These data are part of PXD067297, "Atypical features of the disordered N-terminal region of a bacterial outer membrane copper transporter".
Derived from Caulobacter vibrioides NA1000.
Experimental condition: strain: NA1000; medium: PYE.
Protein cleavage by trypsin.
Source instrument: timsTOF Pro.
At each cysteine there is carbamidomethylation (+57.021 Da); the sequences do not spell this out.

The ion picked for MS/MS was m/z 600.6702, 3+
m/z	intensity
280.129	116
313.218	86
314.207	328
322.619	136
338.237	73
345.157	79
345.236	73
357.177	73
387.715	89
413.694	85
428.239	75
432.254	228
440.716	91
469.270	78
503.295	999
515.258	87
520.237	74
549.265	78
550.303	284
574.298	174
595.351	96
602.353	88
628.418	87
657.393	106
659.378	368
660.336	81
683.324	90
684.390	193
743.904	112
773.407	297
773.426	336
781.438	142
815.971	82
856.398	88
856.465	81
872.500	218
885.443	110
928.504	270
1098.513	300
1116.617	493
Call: TLVIGAEPFVNGVASAVR
Probability: 99%
Chemical formula: C81H134N22O24
Theoretical neutral mass: 1798.9941 Da
Error: -3.0 ppm
Bond coverage: 9 of 17
Protein: tRNA (guanine-N(7)-)-methyltransferase (trmB, B8GX04)
Position in protein: 78-95
Peak annotations: 503.295 y5, 1116.617 y11, 659.378 y7, 773.426 y8, 314.207 b3, 550.303 y11-NH3^2, 928.504 b9, 432.254 y4, 872.500 y9, 684.390 b7, 781.438 b8, 743.904 y15^2, 602.353 y6, 515.258 internal PFVNG, 428.239 y9-NH3^2